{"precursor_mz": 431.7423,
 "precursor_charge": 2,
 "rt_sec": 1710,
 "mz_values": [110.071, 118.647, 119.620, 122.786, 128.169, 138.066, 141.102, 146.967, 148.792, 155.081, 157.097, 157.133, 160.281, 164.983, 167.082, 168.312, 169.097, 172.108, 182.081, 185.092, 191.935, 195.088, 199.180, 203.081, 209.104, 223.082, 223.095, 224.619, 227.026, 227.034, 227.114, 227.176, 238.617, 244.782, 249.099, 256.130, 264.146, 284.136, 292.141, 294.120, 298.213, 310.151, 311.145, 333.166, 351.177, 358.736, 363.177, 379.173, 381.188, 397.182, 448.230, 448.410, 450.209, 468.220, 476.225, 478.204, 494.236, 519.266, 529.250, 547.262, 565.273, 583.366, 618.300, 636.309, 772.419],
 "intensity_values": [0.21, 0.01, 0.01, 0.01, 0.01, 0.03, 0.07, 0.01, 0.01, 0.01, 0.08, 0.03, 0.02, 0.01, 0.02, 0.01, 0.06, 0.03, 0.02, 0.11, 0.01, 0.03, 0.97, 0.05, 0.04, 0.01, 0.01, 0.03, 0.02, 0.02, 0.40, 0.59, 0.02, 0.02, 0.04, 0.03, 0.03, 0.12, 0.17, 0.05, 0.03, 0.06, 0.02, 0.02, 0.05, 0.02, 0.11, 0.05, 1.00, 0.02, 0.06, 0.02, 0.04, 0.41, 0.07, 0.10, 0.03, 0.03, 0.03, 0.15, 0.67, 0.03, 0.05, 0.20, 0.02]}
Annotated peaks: 227.114: y2 +HA | 284.136: y3 +G | 381.188: y4 +P | 468.220: y5 +S | 565.273: y6 +P | 636.309: y7 +A | 227.176: b2 +LL | 298.213: b3 +A | 209.104: y2-H2O | 363.177: y4-H2O | 450.209: y5-H2O | 547.262: y6-H2O | 618.300: y7-H2O | 199.180: a2 | 141.102: internal AP-CO | 155.081: internal PG | 157.097: internal PS-CO | 167.082: internal PS-H2O | 169.097: internal AP | 185.092: internal PS | 195.088: internal GH | 256.130: internal APS | 292.141: internal PGH | 379.173: internal SPGH | 476.225: internal PSPGH | 110.071: imm(H)
Call: LLAPSPGHA
Assignment confidence: 0.99
Calculated mass: 861.4709 Da | Mass error: -0.9 ppm | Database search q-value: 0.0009

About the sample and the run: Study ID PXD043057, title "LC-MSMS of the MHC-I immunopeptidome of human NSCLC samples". The sample was sourced from Homo sapiens. Digestion: none; peptides measured without protease treatment. Mass spectrometer used: orbitrap.